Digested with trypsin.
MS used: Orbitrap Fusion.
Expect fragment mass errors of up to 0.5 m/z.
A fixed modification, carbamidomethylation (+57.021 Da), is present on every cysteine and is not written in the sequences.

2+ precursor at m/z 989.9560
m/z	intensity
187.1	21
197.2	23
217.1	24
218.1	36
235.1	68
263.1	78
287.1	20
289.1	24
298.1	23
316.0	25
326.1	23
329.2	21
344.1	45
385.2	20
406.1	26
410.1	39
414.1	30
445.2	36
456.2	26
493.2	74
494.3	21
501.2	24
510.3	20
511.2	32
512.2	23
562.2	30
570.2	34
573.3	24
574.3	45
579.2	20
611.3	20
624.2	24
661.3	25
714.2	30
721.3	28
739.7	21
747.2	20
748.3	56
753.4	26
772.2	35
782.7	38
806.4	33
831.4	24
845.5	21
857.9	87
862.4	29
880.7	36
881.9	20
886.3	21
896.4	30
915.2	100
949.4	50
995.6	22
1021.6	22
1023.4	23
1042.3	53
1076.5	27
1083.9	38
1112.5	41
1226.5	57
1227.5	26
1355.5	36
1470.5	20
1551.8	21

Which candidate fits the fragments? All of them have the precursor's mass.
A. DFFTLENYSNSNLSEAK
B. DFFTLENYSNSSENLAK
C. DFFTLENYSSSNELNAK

It's B: DFFTLENYSNSSENLAK.

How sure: 99%
Fragment annotation: b2 263.1 | b4-18 493.2 | a2 235.1 | y11 1226.5 | y7 748.3 | y9 949.4 | y5 574.3 | y10 1112.5 | b3 410.1 | y4 445.2 | y12 1355.5 | y2 218.1 | b4 511.2 | y8 862.4 | y11 13C 1227.5 | b6 753.4 | y6 661.3 | b5 624.2 | b4-18 13C 494.3